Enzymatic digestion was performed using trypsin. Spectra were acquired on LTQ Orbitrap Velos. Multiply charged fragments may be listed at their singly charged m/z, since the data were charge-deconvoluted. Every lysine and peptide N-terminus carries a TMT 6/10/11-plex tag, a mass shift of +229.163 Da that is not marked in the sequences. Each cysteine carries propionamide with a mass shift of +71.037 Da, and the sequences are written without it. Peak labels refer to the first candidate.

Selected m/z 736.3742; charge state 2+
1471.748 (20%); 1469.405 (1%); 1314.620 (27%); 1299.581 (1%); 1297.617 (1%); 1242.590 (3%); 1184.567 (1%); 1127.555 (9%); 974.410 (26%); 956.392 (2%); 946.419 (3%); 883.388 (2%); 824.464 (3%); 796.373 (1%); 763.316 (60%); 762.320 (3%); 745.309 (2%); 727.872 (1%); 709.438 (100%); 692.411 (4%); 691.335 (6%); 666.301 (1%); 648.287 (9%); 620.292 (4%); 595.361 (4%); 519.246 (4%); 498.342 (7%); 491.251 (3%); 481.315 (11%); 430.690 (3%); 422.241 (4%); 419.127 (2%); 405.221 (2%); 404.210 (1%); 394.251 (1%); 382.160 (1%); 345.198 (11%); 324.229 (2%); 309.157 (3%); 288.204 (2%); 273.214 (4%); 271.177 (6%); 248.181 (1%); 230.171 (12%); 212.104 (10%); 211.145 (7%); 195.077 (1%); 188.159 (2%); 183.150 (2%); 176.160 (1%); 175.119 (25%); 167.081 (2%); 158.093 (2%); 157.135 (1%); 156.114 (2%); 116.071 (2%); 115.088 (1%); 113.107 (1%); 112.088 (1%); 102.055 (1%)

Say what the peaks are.
175.119 -> y1 +R | 288.204 -> y2 +I | 498.342 -> y4 +PL | 709.438 -> y6 +PN | 824.464 -> y7 +D | 1127.555 -> y9 +CE | 345.198 -> b1 +D | 519.246 -> b2 +C | 648.287 -> b3 +E | 763.316 -> b4 +D | 974.410 -> b6 +PN | 158.093 -> y1-17 | 271.177 -> y2-17 | 481.315 -> y4-17 | 595.361 -> y5-17 | 692.411 -> y6-17 | 745.309 -> b4-18 | 956.392 -> b6-18 | 491.251 -> a2 | 620.292 -> a3 | 946.419 -> a6 | 1471.748 -> precursor | 183.150 -> int PL-28 | 211.145 -> int PL | 212.104 -> int PN | 309.157 -> int PNP | 324.229 -> int PLI | 419.127 -> int CED | 422.241 -> int PNPL | 102.055 -> immonium E | 112.088 -> immonium R-17 | 230.171 -> whole tag

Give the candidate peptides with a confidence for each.
DCEDPNPLIR (firm, 99%)

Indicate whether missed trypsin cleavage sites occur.
No missed sites.